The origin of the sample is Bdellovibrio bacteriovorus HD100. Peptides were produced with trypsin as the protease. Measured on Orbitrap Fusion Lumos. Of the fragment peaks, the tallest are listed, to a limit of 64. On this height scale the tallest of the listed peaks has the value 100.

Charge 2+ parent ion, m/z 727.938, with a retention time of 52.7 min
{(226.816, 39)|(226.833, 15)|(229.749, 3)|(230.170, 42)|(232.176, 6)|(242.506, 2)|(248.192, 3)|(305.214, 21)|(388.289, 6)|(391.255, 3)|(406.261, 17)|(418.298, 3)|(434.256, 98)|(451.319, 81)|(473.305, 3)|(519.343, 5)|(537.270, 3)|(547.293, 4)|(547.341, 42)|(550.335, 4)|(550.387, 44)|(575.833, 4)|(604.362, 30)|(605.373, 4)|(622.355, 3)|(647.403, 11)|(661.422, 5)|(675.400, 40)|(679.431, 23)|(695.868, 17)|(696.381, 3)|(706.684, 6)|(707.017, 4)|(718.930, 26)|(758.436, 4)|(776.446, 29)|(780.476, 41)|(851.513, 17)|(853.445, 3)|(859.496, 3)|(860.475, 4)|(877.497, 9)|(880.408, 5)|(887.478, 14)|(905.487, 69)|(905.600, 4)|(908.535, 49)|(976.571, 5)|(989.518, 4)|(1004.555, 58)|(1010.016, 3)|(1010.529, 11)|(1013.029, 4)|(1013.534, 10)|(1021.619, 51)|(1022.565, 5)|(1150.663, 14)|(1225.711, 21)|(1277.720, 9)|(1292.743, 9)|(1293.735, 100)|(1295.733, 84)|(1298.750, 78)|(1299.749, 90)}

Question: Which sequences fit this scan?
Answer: [+304.2071]-ELGATEVK[+304.2071] [0.99]

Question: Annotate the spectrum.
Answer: intact tag 305.214, a(1) 406.261, b(1) 434.256, y(1) 451.319, a(2) 519.343, b(2) 547.341, y(2) 550.387, b(3) 604.362, a(4) 647.403, y(3)-H2O 661.422, b(4) 675.400, y(3) 679.431, prec-H2O^2 718.930, b(5)-H2O 758.436, b(5) 776.446, y(4) 780.476, y(5) 851.513, a(6) 877.497, b(6)-H2O 887.478, b(6) 905.487, y(6) 908.535, b(7) 1004.555, y(7) 1021.619

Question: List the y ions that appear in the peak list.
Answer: y1, y2, y3, y4, y5, y6 and y7.

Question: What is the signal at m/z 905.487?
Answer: The ion b(6) gives the peak at m/z 905.487; it corresponds to the first 6 residues (ELGATE), charge 1+.

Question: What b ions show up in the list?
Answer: b1, b2, b3, b4, b5, b6 and b7.